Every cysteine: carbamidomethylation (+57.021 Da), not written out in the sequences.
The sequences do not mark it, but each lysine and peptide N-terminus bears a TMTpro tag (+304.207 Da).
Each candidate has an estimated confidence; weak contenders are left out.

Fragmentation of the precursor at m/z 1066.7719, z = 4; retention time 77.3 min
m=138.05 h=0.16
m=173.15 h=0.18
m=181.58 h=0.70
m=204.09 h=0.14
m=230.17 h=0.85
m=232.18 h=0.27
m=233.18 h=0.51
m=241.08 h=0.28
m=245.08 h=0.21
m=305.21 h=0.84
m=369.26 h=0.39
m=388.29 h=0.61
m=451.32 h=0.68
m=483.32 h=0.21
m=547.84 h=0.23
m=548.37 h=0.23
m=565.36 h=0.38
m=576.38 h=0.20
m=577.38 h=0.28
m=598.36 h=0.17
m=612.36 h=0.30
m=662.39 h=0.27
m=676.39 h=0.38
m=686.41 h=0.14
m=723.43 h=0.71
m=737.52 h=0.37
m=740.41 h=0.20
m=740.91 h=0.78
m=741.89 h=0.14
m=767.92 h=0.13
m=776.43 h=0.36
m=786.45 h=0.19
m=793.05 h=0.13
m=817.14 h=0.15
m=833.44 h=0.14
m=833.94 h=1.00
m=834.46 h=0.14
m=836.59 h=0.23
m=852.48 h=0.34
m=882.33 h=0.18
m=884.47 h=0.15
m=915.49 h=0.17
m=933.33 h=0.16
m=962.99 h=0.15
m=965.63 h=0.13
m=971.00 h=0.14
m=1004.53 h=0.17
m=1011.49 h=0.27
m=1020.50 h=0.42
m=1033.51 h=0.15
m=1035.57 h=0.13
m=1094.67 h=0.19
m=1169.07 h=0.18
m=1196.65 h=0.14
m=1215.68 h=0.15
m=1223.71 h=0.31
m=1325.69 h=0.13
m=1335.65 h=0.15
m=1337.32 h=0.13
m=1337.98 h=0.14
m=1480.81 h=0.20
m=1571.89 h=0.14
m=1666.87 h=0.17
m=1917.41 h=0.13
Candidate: KVEEEQEADEEDVS[Phospho]EEEAESKEGTNK
Probability: 99%
Mods: phosphorylation on S14
Chemical formula: C150[13C]28H288N35[15N]8O73P
Monoisotopic mass: 4263.0585 Da
Bond coverage: 18 of 25
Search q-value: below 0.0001
Source protein: Thioredoxin-related transmembrane protein 1 (TMX1, Q9H3N1)
Stretches of unproven order: V13-E15, A18-E19, S20-K21, G23-T24
Assignments: 245.08 is internal DE; 305.21 is whole tag; 369.26 is b(1) 2+; 451.32 is y(1); 483.32 is b(3) 2+; 547.84 is b(4) 2+; 565.36 is y(2); 612.36 is b(5) 2+; 676.39 is b(6) 2+; 686.41 is y(7) 2+; 723.43 is y(4); 737.52 is b(1); 740.91 is b(7) 2+; 767.92 is b(8)-NH3 2+; 776.43 is b(8) 2+; 786.45 is y(9) 2+; 833.94 is b(9) 2+; 834.46 is y(5)-H2O; 836.59 is b(2); 852.48 is y(5); 915.49 is y(11) 2+; 962.99 is b(11) 2+; 965.63 is b(3); 971.00 is y(12)-H2O 2+; 1011.49 is b(12)-H2O 2+; 1020.50 is b(12) 2+; 1094.67 is b(4); 1169.07 is b(15)-H3PO4 2+; 1223.71 is b(5); 1480.81 is b(7); 1571.89 is y(9); 1666.87 is b(9)

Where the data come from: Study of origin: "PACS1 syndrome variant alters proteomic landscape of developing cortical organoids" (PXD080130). The biological material was derived from Homo sapiens. Recorded for this sample: material: cortical organoids. Protein cleavage by trypsin. MS2 spectra: HCD, acquired on Orbitrap Fusion Lumos.